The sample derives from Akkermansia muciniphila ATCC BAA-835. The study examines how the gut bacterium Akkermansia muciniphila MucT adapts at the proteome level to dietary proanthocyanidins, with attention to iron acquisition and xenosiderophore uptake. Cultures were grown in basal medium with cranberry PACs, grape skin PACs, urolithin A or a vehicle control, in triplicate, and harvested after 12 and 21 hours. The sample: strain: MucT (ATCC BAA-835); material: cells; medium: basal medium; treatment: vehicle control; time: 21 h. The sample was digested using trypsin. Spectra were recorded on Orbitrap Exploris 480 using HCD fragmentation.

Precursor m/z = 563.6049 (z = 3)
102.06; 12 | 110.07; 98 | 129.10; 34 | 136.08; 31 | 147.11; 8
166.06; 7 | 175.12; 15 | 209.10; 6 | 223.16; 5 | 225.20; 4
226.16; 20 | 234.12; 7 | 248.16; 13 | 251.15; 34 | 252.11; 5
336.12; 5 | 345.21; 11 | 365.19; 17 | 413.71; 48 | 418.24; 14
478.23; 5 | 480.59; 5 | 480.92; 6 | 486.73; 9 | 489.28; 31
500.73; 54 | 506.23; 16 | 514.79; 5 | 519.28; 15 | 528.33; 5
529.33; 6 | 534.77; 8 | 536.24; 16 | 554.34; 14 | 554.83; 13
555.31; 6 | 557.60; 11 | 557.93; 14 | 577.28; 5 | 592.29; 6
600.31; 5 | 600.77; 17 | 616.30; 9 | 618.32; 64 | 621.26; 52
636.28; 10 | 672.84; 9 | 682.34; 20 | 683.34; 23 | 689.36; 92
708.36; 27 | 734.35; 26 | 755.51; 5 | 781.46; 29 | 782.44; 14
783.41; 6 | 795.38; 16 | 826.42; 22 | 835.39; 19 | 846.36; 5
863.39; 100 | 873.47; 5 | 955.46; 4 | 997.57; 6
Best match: RAYDDLEHAEAATAR
Chance of being right: 0.99
Next best: none close
Modified residues: none | Calculated monoisotopic mass: 1687.7914 Da | Error: +0.9 ppm | Bonds covered: 9 of 14 | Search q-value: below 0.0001 | Protein: DNA repair protein RecN (Amuc_0877, B2UQH5) | Order not fixed by the main ion series: R1-D4, A12-A14
Peak labels:
102.06; 12 (imm(E)) | 110.07; 98 (imm(H)) | 129.10; 34 (?) | 136.08; 31 (imm(Y)) | 147.11; 8 (?)
166.06; 7 (?) | 175.12; 15 (y1) | 209.10; 6 (internal-HA) | 223.16; 5 (?) | 225.20; 4 (?)
226.16; 20 (?) | 234.12; 7 (?) | 248.16; 13 (?) | 251.15; 34 (?) | 252.11; 5 (?)
336.12; 5 (?) | 345.21; 11 (?) | 365.19; 17 (?) | 413.71; 48 (y8++) | 418.24; 14 (y4)
478.23; 5 (y9++) | 480.59; 5 (?) | 480.92; 6 (?) | 486.73; 9 (?) | 489.28; 31 (y5)
500.73; 54 (b8++) | 506.23; 16 (b4) | 514.79; 5 (?) | 519.28; 15 (?) | 528.33; 5 (?)
529.33; 6 (?) | 534.77; 8 (y10++) | 536.24; 16 (b9++) | 554.34; 14 (?) | 554.83; 13 (?)
555.31; 6 (?) | 557.60; 11 (precursor-H2O+++) | 557.93; 14 (precursor-NH3+++) | 577.28; 5 (?) | 592.29; 6 (y11++)
600.31; 5 (y6-H2O) | 600.77; 17 (b10++) | 616.30; 9 (?) | 618.32; 64 (y6) | 621.26; 52 (b5)
636.28; 10 (b11++) | 672.84; 9 (?) | 682.34; 20 (?) | 683.34; 23 (?) | 689.36; 92 (y7)
708.36; 27 (?) | 734.35; 26 (b6) | 755.51; 5 (?) | 781.46; 29 (?) | 782.44; 14 (?)
783.41; 6 (?) | 795.38; 16 (?) | 826.42; 22 (y8) | 835.39; 19 (a7) | 846.36; 5 (b7-NH3)
863.39; 100 (b7) | 873.47; 5 (?) | 955.46; 4 (y9) | 997.57; 6 (?)
Further peaks fit a co-eluting peptide: LHNPDYGKKPSEVVYGDVTK/4 at m/z 562.29, with y1 147.11, y2 248.16, b2 251.15, b3 365.19, y5 519.28, b5 577.28, y6 682.34